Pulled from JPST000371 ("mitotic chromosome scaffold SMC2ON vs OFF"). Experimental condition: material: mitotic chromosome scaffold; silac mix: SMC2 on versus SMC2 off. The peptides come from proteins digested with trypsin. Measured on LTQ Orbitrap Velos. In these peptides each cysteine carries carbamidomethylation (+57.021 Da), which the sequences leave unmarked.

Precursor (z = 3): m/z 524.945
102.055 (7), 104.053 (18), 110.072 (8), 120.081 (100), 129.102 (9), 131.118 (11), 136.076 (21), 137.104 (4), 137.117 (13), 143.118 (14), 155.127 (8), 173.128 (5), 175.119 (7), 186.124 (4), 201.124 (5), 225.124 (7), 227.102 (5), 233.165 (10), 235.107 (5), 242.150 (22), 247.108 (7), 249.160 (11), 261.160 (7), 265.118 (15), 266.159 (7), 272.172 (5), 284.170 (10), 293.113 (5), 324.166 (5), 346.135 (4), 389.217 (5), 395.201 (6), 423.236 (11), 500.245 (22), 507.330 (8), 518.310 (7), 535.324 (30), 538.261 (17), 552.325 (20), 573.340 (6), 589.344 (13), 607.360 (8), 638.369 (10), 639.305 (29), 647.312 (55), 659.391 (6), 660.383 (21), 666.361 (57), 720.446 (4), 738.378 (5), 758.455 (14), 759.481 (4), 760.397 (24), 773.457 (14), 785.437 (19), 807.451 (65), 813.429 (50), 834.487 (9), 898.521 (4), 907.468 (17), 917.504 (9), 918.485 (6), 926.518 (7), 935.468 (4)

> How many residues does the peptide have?
Number of residues: 13.

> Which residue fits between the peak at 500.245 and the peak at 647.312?
A residue mass of 147.068, that of phenylalanine (F), matches the observed gap of 147.067.

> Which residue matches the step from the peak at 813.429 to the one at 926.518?
The difference is 113.089, which corresponds to leucine or isoleucine (L/I), residue mass 113.084.

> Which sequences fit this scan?
R[Label:13C(6)15N(4)]PISAMFIFSEEK[Label:13C(6)15N(2)]
How sure: firm, 99%

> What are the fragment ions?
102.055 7 immonium E
104.053 18 immonium M
110.072 8 n/a
120.081 100 immonium F
129.102 9 n/a
131.118 11 n/a
136.076 21 n/a
137.104 4 n/a
137.117 13 y1-H2O
143.118 14 n/a
155.127 8 y1
173.128 5 int IS-CO
175.119 7 n/a
186.124 4 n/a
201.124 5 int IS
225.124 7 n/a
227.102 5 n/a
233.165 10 int FI-CO
235.107 5 int FS
242.150 22 n/a
247.108 7 n/a
249.160 11 n/a
261.160 7 int FI
265.118 15 n/a
266.159 7 y2-H2O
272.172 5 n/a
284.170 10 y2
293.113 5 n/a
324.166 5 n/a
346.135 4 n/a
389.217 5 n/a
395.201 6 y3-H2O
423.236 11 n/a
500.245 22 y4
507.330 8 a5
518.310 7 n/a
535.324 30 b5
538.261 17 n/a
552.325 20 n/a
573.340 6 n/a
589.344 13 n/a
607.360 8 n/a
638.369 10 a6
639.305 29 n/a
647.312 55 y5
659.391 6 n/a
660.383 21 n/a
666.361 57 b6
720.446 4 n/a
738.378 5 n/a
758.455 14 n/a
759.481 4 n/a
760.397 24 y6
773.457 14 n/a
785.437 19 a7
807.451 65 n/a
813.429 50 b7
834.487 9 n/a
898.521 4 a8
907.468 17 y7
917.504 9 n/a
918.485 6 n/a
926.518 7 b8
935.468 4 n/a

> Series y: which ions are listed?
y1, y2, y4, y5, y6 and y7.

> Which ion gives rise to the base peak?
Identity of m/z 120.081: immonium F - the immonium ion of phenylalanine.

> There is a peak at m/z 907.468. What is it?
m/z 907.468 corresponds to y7, i.e. the last 7 residues (FIFSEEK), charge 1+.